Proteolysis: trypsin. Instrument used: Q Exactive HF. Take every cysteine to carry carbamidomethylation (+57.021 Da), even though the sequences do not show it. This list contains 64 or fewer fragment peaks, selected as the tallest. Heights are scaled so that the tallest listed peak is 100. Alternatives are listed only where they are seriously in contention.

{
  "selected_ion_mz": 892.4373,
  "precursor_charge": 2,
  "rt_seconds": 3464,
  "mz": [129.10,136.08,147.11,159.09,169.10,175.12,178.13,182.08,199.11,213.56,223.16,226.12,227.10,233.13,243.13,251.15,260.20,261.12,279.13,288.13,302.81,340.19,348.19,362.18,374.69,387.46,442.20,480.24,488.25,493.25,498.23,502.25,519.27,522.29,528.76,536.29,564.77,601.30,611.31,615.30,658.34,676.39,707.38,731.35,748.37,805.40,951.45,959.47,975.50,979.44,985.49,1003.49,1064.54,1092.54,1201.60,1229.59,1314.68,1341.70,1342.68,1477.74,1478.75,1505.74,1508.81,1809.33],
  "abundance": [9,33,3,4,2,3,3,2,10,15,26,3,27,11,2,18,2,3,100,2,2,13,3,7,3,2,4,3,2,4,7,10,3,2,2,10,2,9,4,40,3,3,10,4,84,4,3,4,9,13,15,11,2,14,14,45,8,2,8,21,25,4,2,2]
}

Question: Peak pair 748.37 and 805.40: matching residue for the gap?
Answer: Gap 57.03: glycine (G), residue mass 57.02.

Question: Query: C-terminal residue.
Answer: Tyrosine, symbol Y.

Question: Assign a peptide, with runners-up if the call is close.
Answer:
  HIERPDGPTPEIYPY: 99%

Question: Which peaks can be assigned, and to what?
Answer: y1 +Y at 182.08 | y2 +P at 279.13 | y3 +Y at 442.20 | b2 +HI at 251.15 | b4 +ER at 536.29 | b6 +PD at 748.37 | b7 +G at 805.40 | b9 +PT at 1003.49 | b9^2+ at 502.25 | b11 +PE at 1229.59 | b11^2+ at 615.30 | b12 +I at 1342.68 | b13 +Y at 1505.74 | y2-18 at 261.12 | b3-18 at 362.18 | b4-17 at 519.27 | b6-17 at 731.35 | b9-18 at 985.49 | b9-18^2+ at 493.25 | a2 at 223.16 | a9 at 975.50 | a11 at 1201.60 | a12 at 1314.68 | a13 at 1477.74 | internal PT at 199.11 | internal PE at 227.10 | internal IE at 243.13 | internal PEI at 340.19 | internal ERPD at 498.23 | immonium Y at 136.08 | a13 M+1 at 1478.75

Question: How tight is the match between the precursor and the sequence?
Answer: The m/z should be 892.4361 in theory, so the error is +1.3 ppm.

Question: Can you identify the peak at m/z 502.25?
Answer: The ion b9^2+ accounts for m/z 502.25: the first 9 residues (HIERPDGPT), charge 2+.